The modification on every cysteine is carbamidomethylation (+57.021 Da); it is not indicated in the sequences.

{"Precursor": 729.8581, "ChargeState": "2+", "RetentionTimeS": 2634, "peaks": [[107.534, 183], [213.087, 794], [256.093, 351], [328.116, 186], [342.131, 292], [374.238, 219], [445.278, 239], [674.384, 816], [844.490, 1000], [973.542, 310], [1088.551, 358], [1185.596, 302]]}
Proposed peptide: ASDPDEGLTQANIK
Confidence: 99%
Modified residues: none | Precursor error: +1.3 ppm | Intensity explained: 96% | Cleavages seen: 7 of 13 | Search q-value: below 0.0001 | Order taken from the database: A1-D3, G7-L8, T9-Q10, N12-K14
Fragment matches:
844.490 → y8
674.384 → y6
213.087 → internal-DP
1088.551 → y10
256.093 → b3-H2O
973.542 → y9
1185.596 → y11
342.131 → internal-PDE
445.278 → y4
374.238 → y3
328.116 → internal-DPD

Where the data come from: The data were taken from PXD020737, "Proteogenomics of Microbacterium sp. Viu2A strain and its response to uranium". The biological material was derived from Microbacterium sp. Proteins separated briefly by SDS-PAGE, excised as polyacrylamide bands, trypsin-digested; peptides analysed by nanoLC-MS/MS on a Q Exactive HF with a 180-min gradient. The sample was digested using trypsin. Instrument | Q Exactive HF.